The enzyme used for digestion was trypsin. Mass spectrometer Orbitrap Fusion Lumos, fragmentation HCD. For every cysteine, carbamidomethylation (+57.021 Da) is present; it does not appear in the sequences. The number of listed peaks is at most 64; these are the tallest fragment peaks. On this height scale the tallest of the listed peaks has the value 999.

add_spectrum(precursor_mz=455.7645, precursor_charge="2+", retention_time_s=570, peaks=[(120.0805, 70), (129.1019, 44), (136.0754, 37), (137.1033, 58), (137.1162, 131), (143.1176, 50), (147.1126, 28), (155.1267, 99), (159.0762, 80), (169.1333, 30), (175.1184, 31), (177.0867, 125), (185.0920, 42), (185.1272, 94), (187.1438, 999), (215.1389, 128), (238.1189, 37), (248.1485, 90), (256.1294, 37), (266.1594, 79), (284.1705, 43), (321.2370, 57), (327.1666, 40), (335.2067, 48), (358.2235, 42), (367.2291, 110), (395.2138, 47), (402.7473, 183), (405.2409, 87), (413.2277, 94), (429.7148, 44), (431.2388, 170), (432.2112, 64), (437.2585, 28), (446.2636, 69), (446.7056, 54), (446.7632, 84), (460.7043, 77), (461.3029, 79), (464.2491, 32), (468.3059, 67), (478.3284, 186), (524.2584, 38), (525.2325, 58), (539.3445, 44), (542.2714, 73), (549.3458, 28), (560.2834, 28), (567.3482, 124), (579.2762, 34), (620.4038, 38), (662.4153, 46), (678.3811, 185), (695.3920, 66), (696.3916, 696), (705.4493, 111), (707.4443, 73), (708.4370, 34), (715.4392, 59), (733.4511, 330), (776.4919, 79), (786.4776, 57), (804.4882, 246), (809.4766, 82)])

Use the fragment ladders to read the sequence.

Precursor m/z 455.7645, charge 2+, neutral mass 909.514 Da.

y series | from C-terminus | start H2O + H+ (19.018):
y1 155.1267: +136.1089 = K(+8.01)
y2 284.1705: +129.0438 = E
y3 431.2388: +147.0683 = F
y4 567.3482: +136.1094 = K(+8.01)
y5 696.3916: +129.0434 = E
y6 809.4766: +113.0850 = L/I
Last y ion to whole peptide (MH+): 101.05 = T

Record: peptide TIEK(+8)FEK(+8), matched; mass 909.514 Da, calculated. The ladders do not distinguish L from I.

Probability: 0.99
Fragment ions: y1 = 155.1267; y2 = 284.1705; y3 = 431.2388; y4 = 567.3482; y5 = 696.3916; y6 = 809.4766; y6(2+) = 405.2409; b2 = 215.1389; y1-H2O = 137.1162; y2-H2O = 266.1594; y3-H2O = 413.2277; y5-H2O = 678.3811; a2 = 187.1438; precursor-H2O(2+) = 446.7632; internal EK(+8)FE = 542.2714; F immonium = 120.0805